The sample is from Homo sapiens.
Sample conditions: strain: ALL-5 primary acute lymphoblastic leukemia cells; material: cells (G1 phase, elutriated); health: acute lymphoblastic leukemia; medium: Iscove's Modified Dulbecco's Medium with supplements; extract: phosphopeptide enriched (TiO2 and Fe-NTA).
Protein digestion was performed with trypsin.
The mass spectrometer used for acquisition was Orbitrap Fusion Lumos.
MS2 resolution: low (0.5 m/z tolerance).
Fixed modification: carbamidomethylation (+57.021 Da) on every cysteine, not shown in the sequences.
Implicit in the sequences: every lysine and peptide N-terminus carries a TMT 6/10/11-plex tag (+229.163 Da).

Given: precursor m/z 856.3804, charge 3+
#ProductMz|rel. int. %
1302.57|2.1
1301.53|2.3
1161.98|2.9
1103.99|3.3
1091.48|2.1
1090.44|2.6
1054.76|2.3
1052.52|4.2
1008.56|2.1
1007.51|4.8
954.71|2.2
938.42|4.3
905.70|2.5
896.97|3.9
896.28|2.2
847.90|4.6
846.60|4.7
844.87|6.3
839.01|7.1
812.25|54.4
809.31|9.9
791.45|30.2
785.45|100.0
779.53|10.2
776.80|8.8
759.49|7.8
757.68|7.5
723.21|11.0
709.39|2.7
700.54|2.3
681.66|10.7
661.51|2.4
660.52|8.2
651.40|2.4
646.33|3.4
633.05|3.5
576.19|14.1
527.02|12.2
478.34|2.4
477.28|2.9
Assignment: DTTVISHS(ph)PNTS(ph)YDTALEAR
Probability correct: 55%
Competing matches: DTTVISHS(ph)PNT(ph)SYDTALEAR (30%); DTTVIS(ph)HSPNTS(ph)YDTALEAR (5%)
Same sequence; the site is what is uncertain.
Observed mass: 2566.119 Da
Assignments (top candidate):
527.02 b8-H3PO4^2
576.19 b8^2
646.33 b4
660.52 y6 or y12-H3PO4^2
681.66 b10^2
723.21 b11-H2O^2
759.49 b5
812.25 y14-H3PO4^2
846.60 b6
847.90 b13-H3PO4^2
896.97 b13^2
905.70 b14-H3PO4^2
938.42 y8
954.71 b14^2
1007.51 y9-H3PO4
1008.56 y9-H3PO4+i